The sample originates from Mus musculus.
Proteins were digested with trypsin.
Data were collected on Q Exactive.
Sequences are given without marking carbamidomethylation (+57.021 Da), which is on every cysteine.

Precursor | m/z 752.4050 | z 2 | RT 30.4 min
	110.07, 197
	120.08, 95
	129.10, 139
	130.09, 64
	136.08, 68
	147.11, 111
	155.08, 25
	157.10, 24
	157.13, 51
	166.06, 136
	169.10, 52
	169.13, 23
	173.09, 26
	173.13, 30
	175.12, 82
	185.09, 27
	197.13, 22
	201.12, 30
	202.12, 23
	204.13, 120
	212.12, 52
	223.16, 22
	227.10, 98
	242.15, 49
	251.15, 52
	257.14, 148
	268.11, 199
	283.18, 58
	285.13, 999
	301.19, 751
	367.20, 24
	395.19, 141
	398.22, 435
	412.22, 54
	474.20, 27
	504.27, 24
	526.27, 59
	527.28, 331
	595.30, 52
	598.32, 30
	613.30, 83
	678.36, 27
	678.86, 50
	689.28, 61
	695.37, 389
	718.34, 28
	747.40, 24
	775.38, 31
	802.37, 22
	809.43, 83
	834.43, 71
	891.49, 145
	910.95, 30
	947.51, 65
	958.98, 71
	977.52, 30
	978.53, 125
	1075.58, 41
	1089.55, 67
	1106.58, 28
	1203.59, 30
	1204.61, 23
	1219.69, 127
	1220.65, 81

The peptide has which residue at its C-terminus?
Lysine (K)

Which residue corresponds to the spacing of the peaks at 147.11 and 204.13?
Spacing 57.02 -> glycine (G), residue mass 57.02.

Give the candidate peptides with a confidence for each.
FHIQSPVPAPEPGK
Confidence: 0.99

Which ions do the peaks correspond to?
110.07 = imm(H), 120.08 = imm(F), 129.10 = y1-H2O, 130.09 = y1-NH3, 147.11 = y1, 155.08 = internal PG, 157.10 = internal SP-CO, 169.10 = internal PA, 169.13 = internal PV-CO, 185.09 = internal SP, 197.13 = internal PV, 204.13 = y2, 223.16 = internal HI-CO, 227.10 = internal PE, 242.15 = internal IQ, 251.15 = internal HI, 257.14 = a2, 283.18 = y3-H2O, 285.13 = b2, 301.19 = y3, 395.19 = internal PAPE, 398.22 = b3, 412.22 = y4-H2O, 526.27 = b4, 527.28 = y5, 595.30 = b5-H2O, 598.32 = y6, 613.30 = b5, 678.86 = y13(2+), 695.37 = y7, 809.43 = b7, 891.49 = y9, 977.52 = b9, 978.53 = y10, 1089.55 = y11-NH3, 1106.58 = y11

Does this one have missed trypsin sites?
None present.

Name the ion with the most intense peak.
What appears at m/z 285.13 is b2, namely the first 2 residues (FH), charge 1+.

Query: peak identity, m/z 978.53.
The peak at m/z 978.53 is the ion y10, which here means the last 10 residues (SPVPAPEPGK), charge 1+.